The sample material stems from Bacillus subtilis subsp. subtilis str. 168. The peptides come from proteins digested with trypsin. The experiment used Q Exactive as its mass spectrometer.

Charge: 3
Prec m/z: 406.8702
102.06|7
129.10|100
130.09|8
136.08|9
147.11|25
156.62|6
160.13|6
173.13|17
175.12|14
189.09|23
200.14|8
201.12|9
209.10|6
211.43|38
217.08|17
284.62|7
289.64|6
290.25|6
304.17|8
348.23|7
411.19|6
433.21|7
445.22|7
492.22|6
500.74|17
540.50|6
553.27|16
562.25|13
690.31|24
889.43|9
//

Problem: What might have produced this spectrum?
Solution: LSEAKQEEER
ID confidence: 0.99
Other candidates: -

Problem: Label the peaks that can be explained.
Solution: [(690.31, "y5"), (500.74, "y8-H2O++"), (173.13, "a2"), (553.27, "y9++"), (175.12, "y1"), (562.25, "y4"), (201.12, "b2"), (889.43, "y7"), (304.17, "y2"), (445.22, "y7++"), (433.21, "y3"), (102.06, "imm. E")]

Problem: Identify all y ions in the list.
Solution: y1, y2, y3, y4, y5, y7 and y9.

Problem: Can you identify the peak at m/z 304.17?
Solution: For m/z 304.17, the assignment is y2: the last 2 residues (ER), charge 1+.